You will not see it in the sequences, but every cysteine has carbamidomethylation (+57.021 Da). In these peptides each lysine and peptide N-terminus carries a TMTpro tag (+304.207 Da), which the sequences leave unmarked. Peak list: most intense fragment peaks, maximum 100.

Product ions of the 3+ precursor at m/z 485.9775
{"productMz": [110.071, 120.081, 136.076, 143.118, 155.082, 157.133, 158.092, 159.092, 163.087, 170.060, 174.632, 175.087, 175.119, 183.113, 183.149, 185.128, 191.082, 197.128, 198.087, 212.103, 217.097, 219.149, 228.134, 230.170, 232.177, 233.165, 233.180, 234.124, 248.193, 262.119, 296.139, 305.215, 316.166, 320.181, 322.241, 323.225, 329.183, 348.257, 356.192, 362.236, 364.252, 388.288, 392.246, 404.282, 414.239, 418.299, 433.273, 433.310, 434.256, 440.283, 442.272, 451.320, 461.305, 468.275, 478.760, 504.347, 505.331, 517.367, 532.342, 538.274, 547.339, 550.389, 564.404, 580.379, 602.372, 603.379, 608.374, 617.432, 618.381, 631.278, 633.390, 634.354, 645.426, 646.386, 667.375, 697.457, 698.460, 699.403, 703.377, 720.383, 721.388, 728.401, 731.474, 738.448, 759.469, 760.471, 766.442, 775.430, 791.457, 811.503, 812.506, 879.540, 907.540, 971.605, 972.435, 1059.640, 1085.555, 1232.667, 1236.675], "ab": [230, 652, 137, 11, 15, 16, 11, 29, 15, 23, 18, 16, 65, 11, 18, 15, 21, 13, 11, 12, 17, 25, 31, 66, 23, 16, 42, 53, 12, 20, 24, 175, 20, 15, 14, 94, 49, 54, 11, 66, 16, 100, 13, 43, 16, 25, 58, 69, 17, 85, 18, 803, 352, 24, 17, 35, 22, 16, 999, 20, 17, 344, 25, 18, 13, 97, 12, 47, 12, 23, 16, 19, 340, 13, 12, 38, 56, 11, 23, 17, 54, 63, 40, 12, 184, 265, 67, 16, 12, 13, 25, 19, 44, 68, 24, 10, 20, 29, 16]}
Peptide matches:
  GVAINFVK [99%]
PTMs: only the fixed ones; Formula: C56[13C]14H116N12[15N]4O16; Theoretical neutral mass: 1454.9106 Da; Error: +0.0 ppm; Explained intensity: 61%; Cleavages seen: 7 of 7; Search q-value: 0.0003; Protein match: Eukaryotic initiation factor 4A-III (Eif4a3, Q3B8Q2); Organism: Rattus norvegicus; Measured neutral mass: 1454.911 Da; Order not shown by the fragments: none
Assigned peaks:
y1	451.320
y2	550.389
y3	697.457
y4	811.503
b1	362.236
b2	461.305
b3	532.342
b4	645.426
b5	759.469
a2	433.310
a3	504.347
a4	617.432
a5	731.474
internal AI-CO	157.133
internal AI	185.128
internal IN	228.134
internal NF-CO	234.124
internal NF	262.119
imm F	120.081
cleaved tag	305.215

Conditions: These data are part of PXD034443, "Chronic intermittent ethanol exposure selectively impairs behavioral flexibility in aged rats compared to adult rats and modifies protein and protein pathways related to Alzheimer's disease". Species of origin: Rattus norvegicus. Recorded for this sample: material: hippocampus; time: aged (70 weeks old at start); tmt mix: ethanol gavage and water gavage rats; fraction: 18. Proteolysis: trypsin. Mass spectrometer: Q Exactive HF.